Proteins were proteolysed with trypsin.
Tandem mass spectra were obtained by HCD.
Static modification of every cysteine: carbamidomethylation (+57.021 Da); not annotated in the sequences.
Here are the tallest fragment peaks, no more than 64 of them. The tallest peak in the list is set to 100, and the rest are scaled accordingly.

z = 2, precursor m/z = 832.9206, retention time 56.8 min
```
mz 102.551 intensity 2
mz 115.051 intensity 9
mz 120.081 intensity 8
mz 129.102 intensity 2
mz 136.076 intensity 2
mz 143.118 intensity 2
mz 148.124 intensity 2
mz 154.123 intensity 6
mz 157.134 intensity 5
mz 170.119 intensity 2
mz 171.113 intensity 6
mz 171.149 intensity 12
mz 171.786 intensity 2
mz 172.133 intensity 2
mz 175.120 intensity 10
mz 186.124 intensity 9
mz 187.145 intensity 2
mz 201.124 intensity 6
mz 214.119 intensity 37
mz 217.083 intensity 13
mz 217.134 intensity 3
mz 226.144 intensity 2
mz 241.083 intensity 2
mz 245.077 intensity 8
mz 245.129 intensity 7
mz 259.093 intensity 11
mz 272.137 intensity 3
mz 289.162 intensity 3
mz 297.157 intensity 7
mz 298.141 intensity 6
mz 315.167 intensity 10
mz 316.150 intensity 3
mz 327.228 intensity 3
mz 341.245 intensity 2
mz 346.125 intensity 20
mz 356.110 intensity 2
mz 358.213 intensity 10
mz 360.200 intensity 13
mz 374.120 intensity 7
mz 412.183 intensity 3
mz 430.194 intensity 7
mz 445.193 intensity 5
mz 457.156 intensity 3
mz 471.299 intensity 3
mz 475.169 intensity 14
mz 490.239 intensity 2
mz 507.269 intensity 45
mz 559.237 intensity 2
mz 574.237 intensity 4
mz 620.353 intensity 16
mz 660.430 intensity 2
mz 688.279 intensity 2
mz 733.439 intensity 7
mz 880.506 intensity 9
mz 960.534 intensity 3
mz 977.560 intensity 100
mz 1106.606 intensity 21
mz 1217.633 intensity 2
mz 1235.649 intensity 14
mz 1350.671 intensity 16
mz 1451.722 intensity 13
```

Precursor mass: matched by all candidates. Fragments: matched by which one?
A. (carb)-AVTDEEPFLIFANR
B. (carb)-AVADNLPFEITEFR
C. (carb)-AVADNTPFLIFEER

A; (carb)-AVTDEEPFLIFANR. Matches (b and y ions) = 18 for A, 4 for B and 4 for C.

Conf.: strong
Interpreted peaks:
977.560 → y8+
507.269 → y4+
214.119 → b2+
1106.606 → y9+
346.125 → internal TDE
620.353 → y5+
1350.671 → y11+
1235.649 → y10+
475.169 → internal TDEE
217.083 → internal TD
360.200 → y3+
1451.722 → y12+
259.093 → internal EE
175.120 → y1+
358.213 → internal PFL
315.167 → b3+
115.051 → b1+
880.506 → y7+
186.124 → a2+
120.081 → imm(F)
245.077 → internal DE
374.120 → internal DEE
430.194 → b4+
297.157 → b3-H2O+
245.129 → internal PF
733.439 → y6+
201.124 → internal VT
298.141 → internal VTD-H2O
445.193 → internal VTDE
316.150 → internal VTD
471.299 → internal PFLI
412.183 → b4-H2O+
960.534 → y8-NH3+
289.162 → y2+
217.134 → internal PF-CO
272.137 → y2-NH3+
1217.633 → y10-H2O+
688.279 → b6+
559.237 → b5+
356.110 → internal DEE-H2O
241.083 → internal EE-H2O
490.239 → y4-NH3+